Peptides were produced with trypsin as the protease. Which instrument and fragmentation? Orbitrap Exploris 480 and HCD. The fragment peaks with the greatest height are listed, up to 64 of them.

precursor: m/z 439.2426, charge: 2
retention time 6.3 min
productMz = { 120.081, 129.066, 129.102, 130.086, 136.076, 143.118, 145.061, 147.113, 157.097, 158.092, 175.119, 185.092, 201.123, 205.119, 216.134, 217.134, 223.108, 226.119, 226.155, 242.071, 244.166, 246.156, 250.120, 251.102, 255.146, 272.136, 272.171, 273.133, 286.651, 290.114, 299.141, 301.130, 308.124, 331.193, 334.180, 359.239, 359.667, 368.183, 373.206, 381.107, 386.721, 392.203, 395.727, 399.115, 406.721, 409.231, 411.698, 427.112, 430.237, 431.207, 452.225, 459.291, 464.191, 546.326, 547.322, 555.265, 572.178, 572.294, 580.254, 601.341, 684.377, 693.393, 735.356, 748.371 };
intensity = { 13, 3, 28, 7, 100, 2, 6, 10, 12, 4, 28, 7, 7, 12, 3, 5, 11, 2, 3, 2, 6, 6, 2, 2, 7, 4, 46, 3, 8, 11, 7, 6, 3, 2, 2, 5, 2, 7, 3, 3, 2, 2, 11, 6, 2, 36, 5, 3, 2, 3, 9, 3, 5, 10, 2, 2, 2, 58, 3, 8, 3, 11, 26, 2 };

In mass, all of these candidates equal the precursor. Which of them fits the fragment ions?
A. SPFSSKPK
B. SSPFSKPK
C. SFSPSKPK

The answer is A.

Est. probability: 99%
Labelled peaks: {"y_1+": 147.113, "y_2+": 244.166, "y_4+": 459.291, "y_5+": 546.326, "y_6+": 693.393, "y_7++": 395.727, "b_2+": 185.092, "y_1-H2O+": 129.102, "y_1-NH3+": 130.086, "y_2-H2O+": 226.155, "y_7-H2O++": 386.721, "a_2+": 157.097, "precursor-H2O++": 430.237, "immonium F": 120.081}
Apparently also in the isolation window: GSYYHPR [z=2] - b_2+ 145.061, y_1+ 175.119, y_2+ 272.171, b_3+ 308.124, y_3+ 409.231, y_4+ 572.294, y_5+ 735.356